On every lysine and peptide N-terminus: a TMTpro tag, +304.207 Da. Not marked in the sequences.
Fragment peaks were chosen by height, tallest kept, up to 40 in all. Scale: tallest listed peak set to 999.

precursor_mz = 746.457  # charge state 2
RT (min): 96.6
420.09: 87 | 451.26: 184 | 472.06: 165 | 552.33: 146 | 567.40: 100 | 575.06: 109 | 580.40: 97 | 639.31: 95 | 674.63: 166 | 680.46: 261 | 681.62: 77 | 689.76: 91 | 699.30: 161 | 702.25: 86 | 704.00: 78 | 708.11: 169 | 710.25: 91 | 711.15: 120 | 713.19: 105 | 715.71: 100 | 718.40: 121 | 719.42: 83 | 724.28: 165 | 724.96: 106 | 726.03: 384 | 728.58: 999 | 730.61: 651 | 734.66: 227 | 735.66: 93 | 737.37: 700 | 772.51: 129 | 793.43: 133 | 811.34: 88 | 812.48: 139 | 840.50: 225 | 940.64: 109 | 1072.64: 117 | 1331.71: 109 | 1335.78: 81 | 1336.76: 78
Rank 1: DFILFTK
Est. probability: 99%
Competing matches: none found
PTMs: only the fixed ones; Chemical formula: C60[13C]14H116N10[15N]4O17; Calculated monoisotopic mass: 1490.8994 Da; Bonds covered: 6 of 6; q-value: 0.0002; Measured neutral mass: 1490.899 Da
Identified fragments: 420.09 b1, 451.26 y1, 552.33 y2, 567.40 b2, 680.46 b3, 681.62 b3 isotope, 699.30 y3, 737.37 precursor-H2O²⁺, 793.43 b4, 812.48 y4, 940.64 b5, 1072.64 y6

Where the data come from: Source species: Mus musculus. Cell lysates immunoprecipitated with anti-RNAPII (8WG16) or IgG, on-bead trypsin/LysC digestion, TMTpro labelling, pooled, high-pH reversed-phase fractionation into 4 fractions plus unfractionated; nanoAcquity LC on Orbitrap Fusion Lumos. Conditions of this sample: strain: E14 embryonic stem cells, DPY30-mAID; material: cells; extract: immunoprecipitate; mixed conditions: vehicle (DMSO) 0 h and auxin 8 h; anti-RNA polymerase II and IgG control pull-downs. The digesting enzyme was trypsin. Which instrument and fragmentation? Orbitrap Fusion Lumos and CID. Low-resolution MS/MS; allow 0.5 m/z on fragment masses.